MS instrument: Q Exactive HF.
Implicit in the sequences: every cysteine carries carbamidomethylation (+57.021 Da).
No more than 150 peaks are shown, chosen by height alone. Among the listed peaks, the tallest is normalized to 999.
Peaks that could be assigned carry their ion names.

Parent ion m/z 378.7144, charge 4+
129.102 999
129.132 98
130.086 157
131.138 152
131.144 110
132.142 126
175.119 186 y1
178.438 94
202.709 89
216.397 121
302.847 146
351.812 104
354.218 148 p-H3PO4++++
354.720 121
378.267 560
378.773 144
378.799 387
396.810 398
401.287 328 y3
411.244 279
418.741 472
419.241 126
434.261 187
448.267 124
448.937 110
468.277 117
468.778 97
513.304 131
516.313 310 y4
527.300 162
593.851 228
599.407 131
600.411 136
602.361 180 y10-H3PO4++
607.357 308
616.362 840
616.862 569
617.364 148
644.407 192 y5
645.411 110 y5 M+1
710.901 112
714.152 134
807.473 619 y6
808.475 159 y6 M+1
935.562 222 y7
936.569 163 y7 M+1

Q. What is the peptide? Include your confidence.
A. IPS[Phospho]AKKYKDIIR
Chance of being right: 99%

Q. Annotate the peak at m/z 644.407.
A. The signal at m/z 644.407 corresponds to y5, namely the last 5 residues (KDIIR), charge 1+.

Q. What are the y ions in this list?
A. y1, y3, y4, y5, y6 and y7.

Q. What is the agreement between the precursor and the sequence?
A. The error is +0.8 ppm, given a calculated m/z of 378.7141.